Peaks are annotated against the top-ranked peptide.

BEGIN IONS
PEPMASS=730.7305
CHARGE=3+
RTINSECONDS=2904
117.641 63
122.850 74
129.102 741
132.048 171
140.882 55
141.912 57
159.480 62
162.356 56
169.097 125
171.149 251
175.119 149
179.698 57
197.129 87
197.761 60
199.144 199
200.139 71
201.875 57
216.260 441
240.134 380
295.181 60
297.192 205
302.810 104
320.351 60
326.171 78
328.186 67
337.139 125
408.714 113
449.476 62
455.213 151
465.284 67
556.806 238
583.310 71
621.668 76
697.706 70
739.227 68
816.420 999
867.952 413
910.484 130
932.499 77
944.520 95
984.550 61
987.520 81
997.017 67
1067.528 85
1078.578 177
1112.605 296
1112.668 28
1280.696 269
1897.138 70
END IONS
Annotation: 169.097 PA internal | 171.149 a2 | 175.119 y1 | 197.129 PV internal | 199.144 b2 | 200.139 AK internal | 240.134 APA internal | 297.192 PAK internal | 326.171 PVE internal | 328.186 b3 | 408.714 y8++ | 455.213 PVEE internal | 465.284 PAPAK internal | 556.806 y11++ | 621.668 y18+++ | 697.706 y20+++ | 816.420 y8 | 867.952 y17++ | 910.484 b8 | 944.520 y9 | 987.520 y19-H2O++ | 1078.578 b10 | 1112.605 y11 | 1280.696 y13
Best hit: VVEKPVEEPAPAKPASASLDR
Estimated confidence: 90%
Alternatives: nothing close
Calculated monoisotopic mass: 2189.1692 Da
Precursor mass error: +0.2 ppm
Observed mass: 2189.170 Da
Peptide ends: one end was not made by the enzyme
Stretches of unproven order: P5-E8, P9-A10, P11-A12, P14-D20

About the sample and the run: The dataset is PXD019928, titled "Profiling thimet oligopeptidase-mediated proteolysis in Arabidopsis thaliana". Taxon: Arabidopsis thaliana. Leaves ground in liquid N2, extracted with 10% TCA in acetone; peptides isolated by SCX SPE, desalted on C18; nanoLC on HSS T3 C18, 5-40% acetonitrile gradient; Q Exactive HF-X positive mode, top-20 DDA HCD. Protein cleavage by trypsin. Mass spectrometer used: Q Exactive HF-X.